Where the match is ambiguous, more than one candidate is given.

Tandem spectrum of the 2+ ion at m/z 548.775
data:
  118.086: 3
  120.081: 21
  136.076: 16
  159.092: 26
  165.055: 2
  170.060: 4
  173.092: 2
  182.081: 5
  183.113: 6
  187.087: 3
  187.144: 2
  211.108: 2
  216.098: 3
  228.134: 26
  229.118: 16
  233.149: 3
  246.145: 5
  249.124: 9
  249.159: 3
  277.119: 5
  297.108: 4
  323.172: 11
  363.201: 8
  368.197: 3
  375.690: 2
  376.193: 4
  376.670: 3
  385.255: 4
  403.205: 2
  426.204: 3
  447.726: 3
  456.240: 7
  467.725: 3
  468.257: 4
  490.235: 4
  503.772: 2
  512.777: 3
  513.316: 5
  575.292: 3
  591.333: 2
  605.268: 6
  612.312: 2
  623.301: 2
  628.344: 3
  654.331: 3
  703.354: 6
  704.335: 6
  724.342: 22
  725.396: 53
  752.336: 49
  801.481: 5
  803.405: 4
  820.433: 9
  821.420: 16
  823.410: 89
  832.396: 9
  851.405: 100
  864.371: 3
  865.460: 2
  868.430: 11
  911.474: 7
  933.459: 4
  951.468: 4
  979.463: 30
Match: FEDRGFVQV
How sure: confident
Molecular formula: C50H73N13O15
Calculated mass: 1095.5349 Da
Bonds covered: 5 of 8
From protein: Arginine--tRNA ligase, cytoplasmic (RARS1, P54136)
Measured neutral mass: 1095.535 Da
Marked peaks:
- 118.086: y1
- 120.081: imm. F
- 228.134: y2-H2O
- 229.118: y2-NH3
- 246.145: y2
- 249.124: a2
- 277.119: b2
- 376.670: b6^2
- 426.204: b7^2
- 490.235: b8^2
- 605.268: b5
- 724.342: a6
- 752.336: b6
- 803.405: y7-NH3
- 820.433: y7
- 823.410: a7
- 851.405: b7
- 951.468: a8
- 979.463: b8
Likely interfering peptide: GEWPDQPRI (2+, m/z 549.27): y3 385.255, y4 513.316, y5 628.344, y6 725.396, y7 911.474

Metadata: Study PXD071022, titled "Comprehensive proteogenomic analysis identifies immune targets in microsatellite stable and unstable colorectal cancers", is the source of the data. Sample from Homo sapiens. Sample conditions: material: primary tumor tissue (large intestine); clinical group: mucinous adenocarcinoma; extract: HLA class I peptides (W6/32 immunoprecipitation). Sample preparation did not include digestion with a protease. Spectrometer: Orbitrap Ascend.